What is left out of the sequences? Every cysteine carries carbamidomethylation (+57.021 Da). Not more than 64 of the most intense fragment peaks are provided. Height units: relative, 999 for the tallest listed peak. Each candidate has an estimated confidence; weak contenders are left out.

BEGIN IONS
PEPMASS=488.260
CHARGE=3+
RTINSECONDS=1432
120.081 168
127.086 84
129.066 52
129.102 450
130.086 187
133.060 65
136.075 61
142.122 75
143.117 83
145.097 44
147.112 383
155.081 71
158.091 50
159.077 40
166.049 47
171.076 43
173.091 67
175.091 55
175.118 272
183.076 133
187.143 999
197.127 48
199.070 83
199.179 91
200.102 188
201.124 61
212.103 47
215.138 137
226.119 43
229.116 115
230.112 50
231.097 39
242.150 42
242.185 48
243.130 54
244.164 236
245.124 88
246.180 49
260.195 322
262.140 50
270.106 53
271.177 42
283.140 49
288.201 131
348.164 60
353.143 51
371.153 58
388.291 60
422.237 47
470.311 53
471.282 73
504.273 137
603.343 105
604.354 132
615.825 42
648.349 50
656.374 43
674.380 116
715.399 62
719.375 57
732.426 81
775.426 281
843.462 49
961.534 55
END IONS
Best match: TIESATQQTDKLK
Probability correct: 99%
Lower-ranked matches: none
Monoisotopic mass: 1461.7675 Da; Share of listed intensity explained: 41%; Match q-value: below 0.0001; Source protein: Signal recognition particle subunit SRP72 (Srp72, F8VQC1); Position in protein: 100-112; Species: Mus musculus
Fragment annotation: 147.112: y1, 260.195: y2, 388.291: y3, 732.426: y6, 961.534: y8, 215.138: b2, 129.102: y1-H2O, 130.086: y1-NH3, 242.185: y2-H2O, 715.399: y6-NH3, 843.462: y7-NH3, 615.825: y11-H2O++, 197.127: b2-H2O, 187.143: a2

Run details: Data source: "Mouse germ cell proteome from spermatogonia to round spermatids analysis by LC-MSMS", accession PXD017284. Organism: Mus musculus. Proteins were digested with trypsin. Instrument: Q Exactive HF (fragmentation by HCD).